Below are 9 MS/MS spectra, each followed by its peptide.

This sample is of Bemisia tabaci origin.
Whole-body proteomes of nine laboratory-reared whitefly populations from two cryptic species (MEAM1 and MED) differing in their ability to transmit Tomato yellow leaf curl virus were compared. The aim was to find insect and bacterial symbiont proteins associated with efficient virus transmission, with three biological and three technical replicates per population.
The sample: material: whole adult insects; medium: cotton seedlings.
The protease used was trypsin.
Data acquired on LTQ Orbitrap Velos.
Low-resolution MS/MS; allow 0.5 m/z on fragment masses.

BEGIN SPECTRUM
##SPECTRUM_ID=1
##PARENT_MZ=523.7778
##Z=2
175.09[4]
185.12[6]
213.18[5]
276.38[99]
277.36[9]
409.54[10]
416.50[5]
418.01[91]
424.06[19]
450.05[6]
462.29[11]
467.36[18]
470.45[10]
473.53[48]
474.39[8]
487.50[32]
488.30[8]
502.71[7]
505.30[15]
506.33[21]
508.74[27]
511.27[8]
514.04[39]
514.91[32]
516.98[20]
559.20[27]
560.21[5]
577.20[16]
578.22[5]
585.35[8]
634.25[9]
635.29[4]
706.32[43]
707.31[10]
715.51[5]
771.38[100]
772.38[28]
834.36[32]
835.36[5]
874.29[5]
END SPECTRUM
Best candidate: LVKEDADTR
Probability: 0.99
Stretches of unproven order: A6-D7
Peaks accounted for:
* 771.38 = b(7)
* 276.38 = y(2)
* 418.01 = y(7) 2+
* 706.32 = y(6)
* 834.36 = y(7)
* 772.38 = b(7) M+1
* 559.20 = y(5)-H2O
* 467.36 = y(8) 2+
* 577.20 = y(5)
* 462.29 = y(4)
* 470.45 = b(4)
* 707.31 = y(6) M+1
* 585.35 = b(5)
* 185.12 = a(2)
* 835.36 = y(7) M+1
* 213.18 = b(2)
* 578.22 = y(5) M+1
* 175.09 = y(1)

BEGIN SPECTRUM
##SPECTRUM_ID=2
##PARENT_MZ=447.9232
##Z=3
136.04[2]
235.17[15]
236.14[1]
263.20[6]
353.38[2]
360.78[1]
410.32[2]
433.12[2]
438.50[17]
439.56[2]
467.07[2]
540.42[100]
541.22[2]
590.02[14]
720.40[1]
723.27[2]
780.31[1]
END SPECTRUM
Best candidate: YVFLVYKQPGK
Probability: 0.90
Stretches of unproven order: L4-V5, Y6-K11
Peaks accounted for:
* 540.42 = y(9) 2+
* 235.17 = a(2)
* 590.02 = y(10) 2+
* 263.20 = b(2)
* 467.07 = y(8) 2+
* 410.32 = b(3)
* 720.40 = y(6)

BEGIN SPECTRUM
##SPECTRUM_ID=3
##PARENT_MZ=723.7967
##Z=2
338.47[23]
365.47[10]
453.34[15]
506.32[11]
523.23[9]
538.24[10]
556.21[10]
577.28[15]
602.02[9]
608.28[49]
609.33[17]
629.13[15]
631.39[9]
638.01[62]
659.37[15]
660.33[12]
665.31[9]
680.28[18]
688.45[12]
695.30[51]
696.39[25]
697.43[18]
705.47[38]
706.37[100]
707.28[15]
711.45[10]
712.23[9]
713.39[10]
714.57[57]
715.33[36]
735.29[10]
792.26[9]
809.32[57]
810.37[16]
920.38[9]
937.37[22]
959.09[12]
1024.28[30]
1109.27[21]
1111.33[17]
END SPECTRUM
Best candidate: GDYSSQNGGQDYR
Probability: 0.99
Stretches of unproven order: G1-Y3, G8-Q10, Y12-R13
Peaks accounted for:
* 714.57 = precursor-H2O 2+
* 809.32 = y(7)
* 695.30 = y(6)
* 1024.28 = y(9)
* 696.39 = y(6) M+1
* 937.37 = y(8)
* 1109.27 = b(11)
* 1111.33 = y(10)
* 810.37 = y(7) M+1
* 453.34 = y(3)
* 556.21 = y(10) 2+
* 735.29 = b(7)-NH3
* 920.38 = y(8)-NH3
* 792.26 = b(8)-NH3 or y(7)-NH3

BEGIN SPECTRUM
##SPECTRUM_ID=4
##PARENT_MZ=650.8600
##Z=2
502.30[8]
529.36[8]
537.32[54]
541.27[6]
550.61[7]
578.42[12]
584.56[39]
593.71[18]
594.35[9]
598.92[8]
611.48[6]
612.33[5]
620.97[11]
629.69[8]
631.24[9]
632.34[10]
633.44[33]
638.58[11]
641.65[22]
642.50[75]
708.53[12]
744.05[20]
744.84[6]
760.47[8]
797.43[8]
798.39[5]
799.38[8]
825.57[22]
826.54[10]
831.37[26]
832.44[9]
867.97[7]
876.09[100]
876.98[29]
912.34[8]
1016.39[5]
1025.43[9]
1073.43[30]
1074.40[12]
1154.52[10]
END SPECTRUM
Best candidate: NLGGKAEELIEK
Probability: 0.99
Stretches of unproven order: G4-K5
Peaks accounted for:
* 537.32 = y(10) 2+
* 1073.43 = y(10)
* 831.37 = y(7)
* 641.65 = precursor-H2O 2+
* 593.71 = y(11) 2+
* 1074.40 = y(10) M+1
* 1154.52 = b(11)
* 832.44 = y(7) M+1
* 631.24 = y(5)
* 1025.43 = b(10)
* 502.30 = y(4)
* 799.38 = b(8)
* 912.34 = b(9)
* 760.47 = y(6)
* 541.27 = b(6)
* 1016.39 = y(9)

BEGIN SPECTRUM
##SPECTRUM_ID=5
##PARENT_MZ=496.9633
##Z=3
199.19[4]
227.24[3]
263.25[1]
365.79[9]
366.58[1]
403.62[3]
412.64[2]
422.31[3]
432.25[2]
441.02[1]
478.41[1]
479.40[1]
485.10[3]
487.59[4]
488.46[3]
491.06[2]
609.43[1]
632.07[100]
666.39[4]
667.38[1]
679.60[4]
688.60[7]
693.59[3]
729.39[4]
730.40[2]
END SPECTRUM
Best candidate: LLTRPELGITFTK
Probability: 0.90
Stretches of unproven order: T3-L7, G8-T10, F11-K13
Peaks accounted for:
* 632.07 = y(11) 2+
* 365.79 = b(10) 3+
* 688.60 = y(12) 2+
* 679.60 = y(12)-H2O 2+
* 199.19 = a(2)
* 666.39 = y(6)
* 227.24 = b(2)
* 491.06 = precursor-H2O 3+
* 667.38 = y(6) M+1

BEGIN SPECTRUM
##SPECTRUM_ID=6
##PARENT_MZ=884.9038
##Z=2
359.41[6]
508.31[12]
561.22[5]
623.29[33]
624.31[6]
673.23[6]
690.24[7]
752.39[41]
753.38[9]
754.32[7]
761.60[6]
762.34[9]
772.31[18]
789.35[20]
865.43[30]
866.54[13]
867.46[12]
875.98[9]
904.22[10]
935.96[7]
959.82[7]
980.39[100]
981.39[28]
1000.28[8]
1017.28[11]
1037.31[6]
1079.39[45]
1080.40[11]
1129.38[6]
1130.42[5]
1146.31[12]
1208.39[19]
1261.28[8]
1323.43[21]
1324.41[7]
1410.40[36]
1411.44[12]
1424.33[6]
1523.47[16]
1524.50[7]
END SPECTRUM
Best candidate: MNLSDEVDLEDYVAR
Probability: 0.99
Stretches of unproven order: M1-N2, V13-R15
Peaks accounted for:
* 980.39 = y(8)
* 1079.39 = y(9)
* 752.39 = y(6)
* 1410.40 = y(12)
* 623.29 = y(5)
* 865.43 = y(7)
* 981.39 = y(8) M+1
* 1323.43 = y(11)
* 789.35 = b(7)
* 1208.39 = y(10)
* 772.31 = b(7)-NH3
* 1523.47 = y(13) or b(13)
* 866.54 = y(7) M+1
* 508.31 = y(4)
* 1146.31 = b(10)
* 1411.44 = y(12) M+1
* 1080.40 = y(9) M+1
* 1017.28 = b(9)
* 904.22 = b(8)
* 762.34 = y(13) 2+
* 753.38 = y(6) M+1
* 875.98 = precursor-H2O 2+
* 1000.28 = b(9)-NH3
* 1261.28 = b(11)
* 1324.41 = y(11) M+1
* 690.24 = b(6)
* 624.31 = y(5) M+1
* 1129.38 = b(10)-NH3
* 1424.33 = b(12)
* 673.23 = b(6)-NH3
* 561.22 = b(5)

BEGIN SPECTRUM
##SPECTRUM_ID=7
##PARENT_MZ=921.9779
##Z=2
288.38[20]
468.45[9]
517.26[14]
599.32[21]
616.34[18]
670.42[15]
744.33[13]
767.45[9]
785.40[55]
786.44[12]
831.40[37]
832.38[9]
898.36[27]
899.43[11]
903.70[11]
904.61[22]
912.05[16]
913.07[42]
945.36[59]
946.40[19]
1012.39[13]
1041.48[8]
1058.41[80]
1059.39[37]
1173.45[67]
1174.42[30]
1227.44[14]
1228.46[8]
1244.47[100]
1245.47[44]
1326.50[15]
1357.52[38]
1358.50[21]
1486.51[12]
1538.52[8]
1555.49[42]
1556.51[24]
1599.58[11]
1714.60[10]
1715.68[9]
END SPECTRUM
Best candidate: KDLEIADLNSQVNDLR
Probability: 0.99
Stretches of unproven order: N13-D14, L15-R16
Peaks accounted for:
* 1244.47 = y(11)
* 1058.41 = y(9)
* 1173.45 = y(10)
* 945.36 = y(8)
* 785.40 = b(7)
* 1245.47 = y(11) M+1
* 1555.49 = b(14)
* 913.07 = precursor-H2O 2+
* 1357.52 = y(12)
* 1059.39 = y(9) M+1
* 831.40 = y(7)
* 1174.42 = y(10) M+1
* 898.36 = b(8)
* 1556.51 = b(14) M+1
* 599.32 = b(5)
* 1358.50 = y(12) M+1
* 288.38 = y(2)
* 946.40 = y(8) M+1
* 616.34 = y(5)
* 670.42 = b(6) or y(12)-H2O 2+
* 1326.50 = b(12)
* 1227.44 = b(11)
* 517.26 = y(4)
* 1012.39 = b(9)
* 744.33 = y(6)
* 786.44 = b(7) M+1
* 1486.51 = y(13)
* 899.43 = b(8) M+1
* 1599.58 = y(14)
* 1714.60 = y(15)
* 832.38 = y(7) M+1
* 767.45 = b(7)-H2O
* 1715.68 = y(15) M+1
* 1538.52 = b(14)-NH3
* 1228.46 = b(11) M+1
* 1041.48 = y(9)-NH3

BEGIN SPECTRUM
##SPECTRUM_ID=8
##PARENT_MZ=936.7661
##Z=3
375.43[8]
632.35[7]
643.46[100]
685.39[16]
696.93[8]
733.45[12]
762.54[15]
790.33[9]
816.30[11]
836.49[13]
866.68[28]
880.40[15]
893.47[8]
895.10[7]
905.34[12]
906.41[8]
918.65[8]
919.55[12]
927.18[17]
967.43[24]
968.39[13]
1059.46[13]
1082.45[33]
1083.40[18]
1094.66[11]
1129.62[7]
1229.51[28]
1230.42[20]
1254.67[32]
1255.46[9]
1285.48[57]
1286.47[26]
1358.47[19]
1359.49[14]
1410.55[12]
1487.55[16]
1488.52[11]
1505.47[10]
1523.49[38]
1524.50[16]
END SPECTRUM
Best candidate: FSEDAATGSATVESGIPEGWMGLDVGPK
Probability: 0.90
Stretches of unproven order: F1-A6, T7-V12, E13-G15, P17-E18, G19-W20, G22-V25, G26-K28
Peaks accounted for:
* 643.46 = y(12) 2+
* 1285.48 = y(12)
* 1523.49 = b(16)
* 1082.45 = b(22)-H2O 2+
* 1254.67 = b(25) 2+
* 1286.47 = y(12) M+1
* 1524.50 = b(16) M+1
* 685.39 = y(7)
* 762.54 = b(16) 2+
* 836.49 = y(16) 2+
* 1059.46 = y(10)
* 1410.55 = b(15)
* 816.30 = y(8)
* 1094.66 = y(22) 2+
* 696.93 = b(15)-H2O 2+
* 895.10 = b(19)-H2O 2+

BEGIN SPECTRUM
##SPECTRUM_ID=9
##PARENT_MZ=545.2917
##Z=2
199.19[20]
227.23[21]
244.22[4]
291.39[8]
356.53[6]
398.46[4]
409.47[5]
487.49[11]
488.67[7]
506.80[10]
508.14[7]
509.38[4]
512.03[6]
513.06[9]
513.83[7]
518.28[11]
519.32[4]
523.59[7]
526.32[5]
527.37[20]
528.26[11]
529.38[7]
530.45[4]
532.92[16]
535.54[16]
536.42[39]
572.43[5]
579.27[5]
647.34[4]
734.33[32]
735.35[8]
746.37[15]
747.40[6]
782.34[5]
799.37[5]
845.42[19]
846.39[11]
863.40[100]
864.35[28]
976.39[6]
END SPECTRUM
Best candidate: ILESENISGK
Probability: 0.99
Stretches of unproven order: N6-I7, S8-K10
Peaks accounted for:
* 863.40 = y(8)
* 536.42 = precursor-H2O 2+
* 734.33 = y(7)
* 864.35 = y(8) M+1
* 227.23 = b(2)
* 199.19 = a(2)
* 845.42 = y(8)-H2O
* 518.28 = y(5)
* 735.35 = y(7) M+1
* 976.39 = y(9)
* 799.37 = b(7)
* 572.43 = b(5)
* 782.34 = b(7)-NH3
* 519.32 = y(5) M+1
* 647.34 = y(6)